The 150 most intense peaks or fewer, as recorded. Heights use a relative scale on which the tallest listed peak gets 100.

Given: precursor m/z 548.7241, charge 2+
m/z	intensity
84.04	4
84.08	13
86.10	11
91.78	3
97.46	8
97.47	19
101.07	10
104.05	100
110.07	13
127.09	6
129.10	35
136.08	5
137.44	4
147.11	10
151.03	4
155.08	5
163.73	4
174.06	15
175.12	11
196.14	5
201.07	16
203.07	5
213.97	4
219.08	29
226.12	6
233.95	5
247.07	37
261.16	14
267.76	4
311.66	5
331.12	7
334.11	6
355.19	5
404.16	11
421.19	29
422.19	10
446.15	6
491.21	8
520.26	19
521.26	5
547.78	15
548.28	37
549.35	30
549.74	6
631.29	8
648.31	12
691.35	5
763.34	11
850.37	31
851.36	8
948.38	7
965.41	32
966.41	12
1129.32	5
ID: MDSDQVC[Carbamidomethyl]NK
Assignment confidence: 0.99
Mods: carbamidomethylation on C7
Theoretical neutral mass: 1095.4325 Da
Precursor mass error: +1.1 ppm
Share of listed intensity explained: 64%
Bond coverage: 8 of 8
From protein: Spatacsin (SPG11, Q96JI7)
Measured neutral mass: 1095.434 Da
Residues the ladder does not order: none
Peaks accounted for: imm Q-NH3 at 84.04, imm K-NH3 at 84.08, imm Q at 101.07, imm M at 104.05, y1-H2O at 129.10, y1 at 147.11, int(DS) at 203.07, a2 at 219.08, b2 at 247.07, y2 at 261.16, int(SDQ) at 331.12, b3 at 334.11, y3-NH3 at 404.16, y3 at 421.19, y3 isotope at 422.19, int(DSDQ) at 446.15, y4 at 520.26, y4 isotope at 521.26, y5-NH3 at 631.29, y5 at 648.31, y6 at 763.34, y7 at 850.37, y7 isotope at 851.36, y8-NH3 at 948.38, y8 at 965.41, y8 isotope at 966.41

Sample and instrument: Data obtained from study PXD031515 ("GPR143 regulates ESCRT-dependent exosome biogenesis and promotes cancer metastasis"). The sample was taken from Homo sapiens. Spectra were acquired on Q Exactive.